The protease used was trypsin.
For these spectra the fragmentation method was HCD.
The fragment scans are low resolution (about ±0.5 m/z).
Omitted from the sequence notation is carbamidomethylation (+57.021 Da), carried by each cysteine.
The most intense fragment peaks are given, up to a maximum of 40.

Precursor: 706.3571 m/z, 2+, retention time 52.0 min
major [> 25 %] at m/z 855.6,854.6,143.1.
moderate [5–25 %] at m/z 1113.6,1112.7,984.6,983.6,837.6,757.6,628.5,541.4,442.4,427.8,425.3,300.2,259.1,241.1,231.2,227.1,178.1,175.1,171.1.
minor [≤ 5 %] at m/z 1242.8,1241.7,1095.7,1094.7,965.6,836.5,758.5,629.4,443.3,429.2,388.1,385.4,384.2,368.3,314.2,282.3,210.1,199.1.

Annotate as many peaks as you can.
175.1 [y1 +R], 385.4 [y3 +PL], 442.4 [y4 +G], 628.5 [y6 +SV], 757.6 [y7 +E], 854.6 [y8 +P], 427.8 [y8^2], 983.6 [y9 +E], 1112.7 [y10 +E], 1241.7 [y11 +E], 171.1 [b2 +GL], 300.2 [b3 +E], 429.2 [b4 +E], 368.3 [y3-NH3], 425.3 [y4-NH3], 836.5 [y8-H2O], 837.6 [y8-NH3], 965.6 [y9-H2O], 1094.7 [y10-H2O], 1095.7 [y10-NH3], 282.3 [b3-H2O], 143.1 [a2], 443.3 [y4 iso1], 629.4 [y6 iso1], 758.5 [y7 iso1], 855.6 [y8 iso1], 984.6 [y9 iso1], 1113.6 [y10 iso1], 1242.8 [y11 iso1]

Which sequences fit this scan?
GLEEEPESVGPLR
Confidence: secure, 99%
Could also be: none